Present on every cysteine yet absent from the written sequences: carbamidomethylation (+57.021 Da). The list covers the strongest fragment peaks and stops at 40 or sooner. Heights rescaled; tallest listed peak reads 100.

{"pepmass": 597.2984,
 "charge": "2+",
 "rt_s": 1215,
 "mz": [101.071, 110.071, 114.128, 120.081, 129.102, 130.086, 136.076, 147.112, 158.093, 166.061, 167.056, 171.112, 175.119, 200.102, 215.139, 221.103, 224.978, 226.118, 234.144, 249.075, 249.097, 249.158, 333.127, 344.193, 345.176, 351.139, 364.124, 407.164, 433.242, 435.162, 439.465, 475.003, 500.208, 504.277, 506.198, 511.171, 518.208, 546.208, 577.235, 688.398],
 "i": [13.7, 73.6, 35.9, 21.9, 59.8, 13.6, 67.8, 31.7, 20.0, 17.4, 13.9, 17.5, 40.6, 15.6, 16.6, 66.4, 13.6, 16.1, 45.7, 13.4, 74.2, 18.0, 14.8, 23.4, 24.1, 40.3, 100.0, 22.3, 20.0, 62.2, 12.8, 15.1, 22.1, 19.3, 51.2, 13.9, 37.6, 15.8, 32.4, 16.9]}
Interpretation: [-17.0265]-QHDAAALAAQSK
Chance of being right: 0.99
Alternatives: n/a
PTMs: cyclisation to pyroglutamate on the N-terminus
Mass error: -1.2 ppm
Matched intensity: 61%
Cleavages seen: 9 of 11
Protein's organism: Mus musculus
Neutral mass: 1192.582 Da
Order taken from the database: Q1-H2, A9-Q10
Annotated peaks:
m/z 147.112: y1+
m/z 234.144: y2+
m/z 433.242: y4+
m/z 504.277: y5+
m/z 688.398: y7+
m/z 249.097: b2+
m/z 364.124: b3+
m/z 435.162: b4+
m/z 506.198: b5+
m/z 577.235: b6+
m/z 129.102: y1-H2O+
m/z 130.086: y1-NH3+
m/z 344.193: y3-H2O+
m/z 345.176: y3-NH3+
m/z 221.103: a2+
m/z 407.164: a4+
m/z 200.102: int. AQ
m/z 101.071: imm(Q)
m/z 110.071: imm(H)

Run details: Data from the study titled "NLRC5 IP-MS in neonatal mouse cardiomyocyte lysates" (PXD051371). The specimen is from Mus musculus. The enzyme used for digestion was trypsin. Instrument: Q Exactive HF; fragmentation: HCD.